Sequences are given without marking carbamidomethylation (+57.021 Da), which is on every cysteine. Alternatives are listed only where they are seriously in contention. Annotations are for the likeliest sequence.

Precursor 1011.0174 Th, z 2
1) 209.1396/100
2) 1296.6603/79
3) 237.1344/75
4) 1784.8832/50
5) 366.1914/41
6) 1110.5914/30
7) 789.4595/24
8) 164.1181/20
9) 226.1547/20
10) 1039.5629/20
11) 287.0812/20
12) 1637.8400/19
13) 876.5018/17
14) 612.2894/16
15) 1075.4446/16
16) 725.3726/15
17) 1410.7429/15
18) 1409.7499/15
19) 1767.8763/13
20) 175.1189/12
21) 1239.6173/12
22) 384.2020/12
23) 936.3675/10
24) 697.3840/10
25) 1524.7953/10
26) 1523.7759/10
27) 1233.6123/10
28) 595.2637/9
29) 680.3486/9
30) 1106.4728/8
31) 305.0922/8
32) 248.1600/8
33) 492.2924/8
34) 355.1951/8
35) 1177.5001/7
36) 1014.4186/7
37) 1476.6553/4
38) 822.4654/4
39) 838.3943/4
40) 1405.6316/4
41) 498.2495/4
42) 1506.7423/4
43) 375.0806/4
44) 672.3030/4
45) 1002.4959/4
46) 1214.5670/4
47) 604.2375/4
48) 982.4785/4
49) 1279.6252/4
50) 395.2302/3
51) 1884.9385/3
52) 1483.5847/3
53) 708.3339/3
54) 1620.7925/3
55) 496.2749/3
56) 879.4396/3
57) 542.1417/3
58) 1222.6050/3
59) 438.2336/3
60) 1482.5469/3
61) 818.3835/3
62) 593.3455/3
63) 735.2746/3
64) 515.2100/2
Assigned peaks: y1 175.12, y4 492.29, y5 593.35, y7 789.46, y8 876.50, y9 1039.56, y10 1110.59, y11 1239.62, y12 1296.66, y13 1409.75, y14 1523.78, y15 1637.84, y16 1784.88, b2 237.13, b3 384.20, b4 498.25, b5 612.29, b6 725.37, b9 982.48, y11-17 1222.61, y12-17 1279.63, y14-17 1506.74, y15-17 1620.79, y16-17 1767.88, b3-18 366.19, b5-17 595.26, b6-17 708.33, b11-18 1214.57, a2 209.14, p-17^2 1002.50, int. PVTG 355.20, y13+i 1410.74
Best hit: HVFNNIGEAYSPVTGIFR
ID confidence: 99%
Monoisotopic mass: 2020.0167 Da; Intensity explained: 74%; Backbone bonds with an ion: 13 of 17

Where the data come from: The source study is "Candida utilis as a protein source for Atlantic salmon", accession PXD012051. Sample from Salmo salar. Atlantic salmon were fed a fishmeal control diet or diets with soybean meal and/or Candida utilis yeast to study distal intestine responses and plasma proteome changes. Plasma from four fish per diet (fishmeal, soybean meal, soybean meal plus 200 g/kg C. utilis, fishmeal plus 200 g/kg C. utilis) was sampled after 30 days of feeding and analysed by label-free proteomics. Sample details: material: blood plasma. The proteins had been digested by trypsin. Spectra were acquired on Q Exactive.